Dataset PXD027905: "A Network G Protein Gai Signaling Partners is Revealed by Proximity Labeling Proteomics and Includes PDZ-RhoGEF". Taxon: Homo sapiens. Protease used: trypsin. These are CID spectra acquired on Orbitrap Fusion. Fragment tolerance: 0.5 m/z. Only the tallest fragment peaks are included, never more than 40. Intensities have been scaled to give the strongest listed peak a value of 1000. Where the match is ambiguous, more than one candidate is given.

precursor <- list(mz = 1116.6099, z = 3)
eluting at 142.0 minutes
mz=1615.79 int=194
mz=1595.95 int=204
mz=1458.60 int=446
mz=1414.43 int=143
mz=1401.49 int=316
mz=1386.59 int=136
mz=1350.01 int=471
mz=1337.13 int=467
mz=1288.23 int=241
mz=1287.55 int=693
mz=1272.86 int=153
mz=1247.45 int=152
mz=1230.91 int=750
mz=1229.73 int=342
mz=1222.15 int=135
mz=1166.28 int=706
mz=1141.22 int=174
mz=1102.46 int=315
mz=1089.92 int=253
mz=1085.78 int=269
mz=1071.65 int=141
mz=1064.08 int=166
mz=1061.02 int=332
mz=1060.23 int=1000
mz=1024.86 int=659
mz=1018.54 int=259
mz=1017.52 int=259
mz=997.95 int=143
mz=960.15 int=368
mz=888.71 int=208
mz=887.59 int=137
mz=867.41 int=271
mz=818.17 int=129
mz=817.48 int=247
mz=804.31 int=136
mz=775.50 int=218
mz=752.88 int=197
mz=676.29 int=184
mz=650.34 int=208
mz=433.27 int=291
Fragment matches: 433.27 = y(2) | 676.29 = y(4) | 775.50 = y(5) | 888.71 = y(6) | 1017.52 = y(7) | 1229.73 = y(9) | 1350.01 = y(21)++ | 1414.43 = y(22)++ | 650.34 = b(4) | 752.88 = b(10)++ | 817.48 = b(11)++ | 867.41 = b(12)++ | 960.15 = b(14)++ | 1024.86 = b(15)++ | 1060.23 = b(16)++ | 1166.28 = b(18)++ | 1230.91 = b(19)++ | 1287.55 = b(20)++ | 1337.13 = b(21)++ | 1401.49 = b(22)++ | 1458.60 = b(23)++ | 1615.79 = y(13) or b(11)-H2O
Possible peptides:
- (tmt)-SGFEPASLK(tmt)EEVGEEAIVELVENGK(tmt)	0.99
Mods: a TMT 6/10/11-plex tag on the N-terminus, a TMT 6/10/11-plex tag on K9 and a TMT 6/10/11-plex tag on K25 | Molecular formula: C140[13C]12H246N31[15N]3O49 | Mass error: -1.1 ppm | Intensity explained: 71% | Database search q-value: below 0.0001 | From protein: Myosin-9 (MYH9, P35579) | Residues: 39-63 | Order taken from the database: S1-F3, P5-E10, G13-E14, I17-V18, G24-K25